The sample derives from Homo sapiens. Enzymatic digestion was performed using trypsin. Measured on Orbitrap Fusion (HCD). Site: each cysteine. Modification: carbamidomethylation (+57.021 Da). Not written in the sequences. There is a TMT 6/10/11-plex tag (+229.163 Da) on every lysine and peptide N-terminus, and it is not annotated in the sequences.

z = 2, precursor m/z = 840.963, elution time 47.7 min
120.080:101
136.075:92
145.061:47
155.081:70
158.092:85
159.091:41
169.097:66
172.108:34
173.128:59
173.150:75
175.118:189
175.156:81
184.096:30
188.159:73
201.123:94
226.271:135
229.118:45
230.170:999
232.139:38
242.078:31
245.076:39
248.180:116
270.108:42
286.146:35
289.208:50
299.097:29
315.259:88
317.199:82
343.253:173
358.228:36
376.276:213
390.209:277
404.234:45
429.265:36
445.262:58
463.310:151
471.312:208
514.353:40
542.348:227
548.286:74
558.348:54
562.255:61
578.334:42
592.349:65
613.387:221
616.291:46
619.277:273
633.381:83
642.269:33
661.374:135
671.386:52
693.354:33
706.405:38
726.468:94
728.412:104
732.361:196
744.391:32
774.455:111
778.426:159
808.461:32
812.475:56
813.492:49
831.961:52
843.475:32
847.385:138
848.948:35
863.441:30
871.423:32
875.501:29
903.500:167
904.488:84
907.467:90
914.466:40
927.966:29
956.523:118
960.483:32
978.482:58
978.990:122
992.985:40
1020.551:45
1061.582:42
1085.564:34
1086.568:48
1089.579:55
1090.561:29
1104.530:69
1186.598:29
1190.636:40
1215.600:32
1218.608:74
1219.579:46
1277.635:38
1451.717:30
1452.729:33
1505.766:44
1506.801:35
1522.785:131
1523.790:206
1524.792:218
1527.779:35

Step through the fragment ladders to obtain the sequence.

Precursor m/z 840.963, charge 2+, neutral mass 1679.911 Da.

y-ion ladder, read starting at the C-terminus, from H2O plus a proton (19.018):
y1 376.276: +357.258 = K(+229.16)
y2 463.310: +87.034 = S
y3 592.349: +129.039 = E
y4 778.426: +186.077 = W
y5 907.467: +129.041 = E
y6 1020.551: +113.084 = L/I
Last y ion to whole peptide (MH+): 660.37 = an open gap

b ladder, starting at 1.007 for a proton, read from the N-terminus:
b1 317.199: +316.192 = S with the terminal +229.16
b2 404.234: +87.035 = S
b4 548.286: +144.052 = possibly G + S
b5 661.374: +113.088 = L/I
b6 774.455: +113.081 = L/I
b7 903.500: +129.045 = E
b8 1089.579: +186.079 = W
b9 1218.608: +129.029 = E
Remaining mass between the last b ion and MH+ - H2O: 444.30 = possibly K(+229.16) + S

So far the sequence reads SS[144.052]LLEWESK, with masses in place of the unread parts. L = Leu or Ile.

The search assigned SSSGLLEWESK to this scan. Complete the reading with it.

The gap of 144.052 is SG, calculated 144.053.
Whole peptide: calculated 1679.914 Da, measured 1679.911.

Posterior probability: 99%
What each peak is: {"Imm-W": 159.091, "tag ion": 230.170, "a1": 289.208, "b1": 317.199, "y1": 376.276, "b2": 404.234, "y2": 463.310, "b4": 548.286, "y3": 592.349, "b5": 661.374, "b6": 774.455, "y4": 778.426, "parent-H2O²⁺": 831.961, "a7": 875.501, "b7": 903.500, "y5": 907.467, "y6": 1020.551, "a8": 1061.582, "b8": 1089.579, "b9": 1218.608}